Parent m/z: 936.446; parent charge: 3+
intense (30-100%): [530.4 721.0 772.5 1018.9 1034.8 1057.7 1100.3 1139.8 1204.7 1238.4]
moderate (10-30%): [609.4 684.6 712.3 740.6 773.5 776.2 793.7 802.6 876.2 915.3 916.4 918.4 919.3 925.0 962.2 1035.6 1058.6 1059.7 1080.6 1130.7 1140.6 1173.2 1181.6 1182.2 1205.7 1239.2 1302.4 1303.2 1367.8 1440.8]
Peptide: LWETPLSQNGENAYFDGLYYIEGK, probability 0.90
Formula: C130H183N29O41
Monoisotopic mass: 2806.3126 Da
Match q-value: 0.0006
From protein: ABC-type glycerol-3-phosphate transport system, substrate-binding protein (SAMN02745229_00490, A0A1M5T5D0)
Location: 156-179
Species: Butyrivibrio fibrisolvens
Peak labels: 530.4 b4, 609.4 y5, 684.6 y11^2, 721.0 b13^2, 740.6 b6, 772.5 y6, 773.5 y6+i, 793.7 b14-18^2, 802.6 b14^2, 876.2 b15^2, 962.2 b17^2, 1018.9 b18^2, 1034.8 y18^2, 1057.7 y9, 1058.6 y9+i, 1100.3 b19^2, 1130.7 y20-18^2, 1139.8 y20^2, 1204.7 y10, 1205.7 y10+i, 1238.4 b21^2, 1367.8 y11, 1440.8 b13

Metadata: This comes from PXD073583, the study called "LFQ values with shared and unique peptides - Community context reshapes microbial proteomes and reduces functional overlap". Sample details: medium: YCFA medium. For digestion, trypsin was used. Peptide fragmentation: CID. MS2 resolution: low (0.5 m/z tolerance).